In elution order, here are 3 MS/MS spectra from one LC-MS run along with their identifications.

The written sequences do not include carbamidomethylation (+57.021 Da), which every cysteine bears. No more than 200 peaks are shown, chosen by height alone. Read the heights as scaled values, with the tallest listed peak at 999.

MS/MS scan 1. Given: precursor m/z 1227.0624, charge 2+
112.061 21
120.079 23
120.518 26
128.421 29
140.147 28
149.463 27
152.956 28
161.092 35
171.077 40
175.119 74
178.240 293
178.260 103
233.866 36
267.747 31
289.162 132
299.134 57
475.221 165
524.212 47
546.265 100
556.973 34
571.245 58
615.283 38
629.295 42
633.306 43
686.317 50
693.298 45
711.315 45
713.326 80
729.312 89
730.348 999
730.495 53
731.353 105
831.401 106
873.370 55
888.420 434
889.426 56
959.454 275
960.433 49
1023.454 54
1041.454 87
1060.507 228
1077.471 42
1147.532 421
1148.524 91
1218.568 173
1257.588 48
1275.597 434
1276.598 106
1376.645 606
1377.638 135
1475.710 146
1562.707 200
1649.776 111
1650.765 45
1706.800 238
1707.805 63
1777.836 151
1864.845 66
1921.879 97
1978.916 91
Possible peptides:
- STQGTGGSAGSSVTGASTAGTPSAGENR | 0.99
Fragment annotation: 161.092 a2+, 171.077 b2-H2O+, 175.119 y1+, 289.162 y2+, 299.134 b3-H2O+, 475.221 b5+, 546.265 y5+, 571.245 b7-H2O+, 615.283 y6-H2O+, 629.295 y14-H2O++, 633.306 y6+, 713.326 y7-NH3+, 729.312 b9-H2O+, 730.348 y7+, 731.353 y7+ M+1, 831.401 y8+, 873.370 b11-H2O+, 888.420 y9+, 889.426 y9+ M+1, 959.454 y10+, 1060.507 y11+, 1077.471 b13+, 1147.532 y12+, 1218.568 y13+, 1257.588 y14-H2O+, 1275.597 y14+, 1276.598 y14+ M+1, 1376.645 y15+, 1377.638 y15+ M+1, 1475.710 y16+, 1649.776 y18+, 1706.800 y19+, 1707.805 y19+ M+1, 1777.836 y20+, 1864.845 y21+, 1921.879 y22+, 1978.916 b24+

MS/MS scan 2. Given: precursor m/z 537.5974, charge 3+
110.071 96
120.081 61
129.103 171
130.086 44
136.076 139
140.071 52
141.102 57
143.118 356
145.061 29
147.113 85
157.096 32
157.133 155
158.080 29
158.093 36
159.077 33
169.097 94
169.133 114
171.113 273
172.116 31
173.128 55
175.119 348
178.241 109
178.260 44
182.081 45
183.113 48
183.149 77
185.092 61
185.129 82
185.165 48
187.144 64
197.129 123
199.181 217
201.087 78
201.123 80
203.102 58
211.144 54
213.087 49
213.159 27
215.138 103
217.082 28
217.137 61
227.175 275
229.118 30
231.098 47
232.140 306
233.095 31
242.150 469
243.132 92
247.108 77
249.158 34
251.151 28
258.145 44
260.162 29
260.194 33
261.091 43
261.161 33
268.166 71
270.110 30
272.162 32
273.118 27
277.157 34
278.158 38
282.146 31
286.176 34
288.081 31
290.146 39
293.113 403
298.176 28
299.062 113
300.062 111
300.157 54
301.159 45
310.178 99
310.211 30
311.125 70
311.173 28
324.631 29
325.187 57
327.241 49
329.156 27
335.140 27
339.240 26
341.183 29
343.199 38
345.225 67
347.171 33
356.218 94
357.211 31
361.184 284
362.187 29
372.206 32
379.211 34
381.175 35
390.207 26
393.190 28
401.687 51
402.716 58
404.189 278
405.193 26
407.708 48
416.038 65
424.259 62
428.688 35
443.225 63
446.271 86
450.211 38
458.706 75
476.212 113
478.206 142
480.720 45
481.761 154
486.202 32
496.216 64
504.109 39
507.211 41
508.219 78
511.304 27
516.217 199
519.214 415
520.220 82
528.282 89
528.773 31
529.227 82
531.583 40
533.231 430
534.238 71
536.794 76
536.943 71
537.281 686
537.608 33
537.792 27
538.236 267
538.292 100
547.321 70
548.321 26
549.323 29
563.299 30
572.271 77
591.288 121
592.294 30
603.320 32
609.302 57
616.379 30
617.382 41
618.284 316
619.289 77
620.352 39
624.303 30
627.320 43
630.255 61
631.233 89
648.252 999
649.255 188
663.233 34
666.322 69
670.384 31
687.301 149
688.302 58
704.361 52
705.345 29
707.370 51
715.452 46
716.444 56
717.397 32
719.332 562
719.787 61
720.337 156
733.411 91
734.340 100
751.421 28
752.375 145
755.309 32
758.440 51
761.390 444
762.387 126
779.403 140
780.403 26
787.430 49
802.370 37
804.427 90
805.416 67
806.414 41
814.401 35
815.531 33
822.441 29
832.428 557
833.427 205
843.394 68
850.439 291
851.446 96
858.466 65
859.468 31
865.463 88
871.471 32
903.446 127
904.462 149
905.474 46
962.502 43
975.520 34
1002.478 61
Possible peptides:
- ETGAHLGLALDGDADR | 0.99
Fragment annotation: 110.071 imm. H, 158.093 y1-NH3+, 175.119 y1+, 203.102 a2+, 213.087 b2-H2O+, 231.098 b2+, 242.150 internal GLA, 270.110 b3-H2O+, 273.118 y2-NH3+, 288.081 internal DGD, 290.146 y2+, 300.157 internal ALD, 324.631 y6++, 361.184 y3+, 362.187 y3+ M+1, 379.211 internal GAHL, 381.175 y7++, 390.207 b8++, 476.212 y4+, 478.206 b5-H2O+, 496.216 b5+, 533.231 y5+, 534.238 y5+ M+1, 591.288 b6-H2O+, 592.294 b6-H2O+ M+1, 609.302 b6+, 630.255 y6-H2O+, 631.233 y6-NH3+, 648.252 y6+, 649.255 y6+ M+1, 666.322 b7+, 761.390 b8-H2O+, 762.387 b8-H2O+ M+1, 779.403 b8+, 780.403 b8+ M+1, 832.428 b9-H2O+, 833.427 b9-H2O+ M+1, 850.439 b9+, 851.446 b9+ M+1, 1002.478 y10+

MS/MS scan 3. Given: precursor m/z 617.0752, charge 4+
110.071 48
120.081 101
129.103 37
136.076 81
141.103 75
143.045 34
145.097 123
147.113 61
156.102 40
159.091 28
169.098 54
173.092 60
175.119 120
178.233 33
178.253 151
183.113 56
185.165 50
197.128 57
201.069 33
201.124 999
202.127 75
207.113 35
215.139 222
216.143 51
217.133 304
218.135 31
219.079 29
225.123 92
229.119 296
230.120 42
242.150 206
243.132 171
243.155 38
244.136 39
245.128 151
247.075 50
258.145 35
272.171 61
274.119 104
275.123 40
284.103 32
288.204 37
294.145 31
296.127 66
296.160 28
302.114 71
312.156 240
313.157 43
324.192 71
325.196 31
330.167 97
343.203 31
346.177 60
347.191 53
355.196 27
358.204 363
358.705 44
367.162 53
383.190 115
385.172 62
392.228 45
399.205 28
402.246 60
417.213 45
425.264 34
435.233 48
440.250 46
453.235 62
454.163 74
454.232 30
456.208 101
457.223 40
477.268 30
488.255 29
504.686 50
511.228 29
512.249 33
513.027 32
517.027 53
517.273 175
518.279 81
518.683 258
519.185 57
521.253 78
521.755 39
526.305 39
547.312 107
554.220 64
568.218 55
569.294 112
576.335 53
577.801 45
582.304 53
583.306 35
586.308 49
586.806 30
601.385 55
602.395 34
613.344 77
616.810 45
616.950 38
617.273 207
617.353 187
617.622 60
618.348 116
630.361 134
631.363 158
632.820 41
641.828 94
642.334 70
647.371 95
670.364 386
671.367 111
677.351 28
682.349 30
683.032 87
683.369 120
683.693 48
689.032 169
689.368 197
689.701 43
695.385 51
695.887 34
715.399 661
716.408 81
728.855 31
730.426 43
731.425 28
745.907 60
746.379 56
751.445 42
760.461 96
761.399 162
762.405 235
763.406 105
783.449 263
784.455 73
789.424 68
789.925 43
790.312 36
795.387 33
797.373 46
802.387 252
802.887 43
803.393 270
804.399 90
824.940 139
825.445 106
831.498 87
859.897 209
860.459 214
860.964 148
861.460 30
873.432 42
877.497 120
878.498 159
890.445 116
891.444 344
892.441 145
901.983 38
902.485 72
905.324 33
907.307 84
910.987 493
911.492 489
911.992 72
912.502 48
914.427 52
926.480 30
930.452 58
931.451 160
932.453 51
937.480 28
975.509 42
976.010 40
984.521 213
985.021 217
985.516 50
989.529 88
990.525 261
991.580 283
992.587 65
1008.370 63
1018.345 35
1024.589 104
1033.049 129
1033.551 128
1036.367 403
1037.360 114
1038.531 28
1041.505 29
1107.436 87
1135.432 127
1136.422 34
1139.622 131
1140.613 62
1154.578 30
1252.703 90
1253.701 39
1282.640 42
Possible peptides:
- DITAPFTAASTHLDLQIGSTHIR | 0.99
Fragment annotation: 110.071 imm. H, 120.081 imm. F, 175.119 y1+, 201.124 a2+, 202.127 a2+ M+1, 229.119 b2+, 230.120 b2+ M+1, 258.145 internal IGS, 288.204 y2+, 312.156 b3-H2O+, 313.157 b3-H2O+ M+1, 330.167 b3+, 346.177 internal PFT, 383.190 b4-H2O+, 392.228 y7++, 417.213 internal TAPF, 425.264 y3+, 488.255 internal PFTAA, 526.305 y4+, 613.344 y5+, 670.364 y6+, 671.367 y6+ M+1, 689.032 y19+++, 689.368 y19+++ M+1, 689.701 y19+++ M+2, 695.385 y12++, 695.887 y12++ M+1, 745.907 y13++, 746.379 b7+, 783.449 y7+, 784.455 y7+ M+1, 789.424 y14++, 789.925 y14++ M+1, 824.940 y15++, 825.445 y15++ M+1, 860.459 y16++, 860.964 y16++ M+1, 861.460 y16++ M+2, 901.983 y17-H2O++, 902.485 y17-H2O++ M+1, 910.987 y17++, 911.492 y17++ M+1, 911.992 y17++ M+2, 912.502 y17++ M+3, 975.509 y18-H2O++, 976.010 y18-H2O++ M+1, 984.521 y18++, 985.021 y18++ M+1, 985.516 y18++ M+2, 1024.589 y9+, 1033.049 y19++, 1033.551 y19++ M+1, 1139.622 y10+, 1252.703 y11+, 1253.701 y11+ M+1
Likely also present: DWQGYFYPR, 2+, precursor 616.28. Ions: 272.171 y2+, 302.114 b2+, 435.233 y3+, 582.304 y4+, 802.387 y6+, 930.452 y7+

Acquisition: Sample from Moorella thermoacetica ATCC 39073. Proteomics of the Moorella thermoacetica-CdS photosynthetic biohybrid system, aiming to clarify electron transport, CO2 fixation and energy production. Recorded for this sample: strain: ATCC 39073. Digested with trypsin. The instrument in this experiment was Orbitrap Fusion Lumos; ions were fragmented by HCD.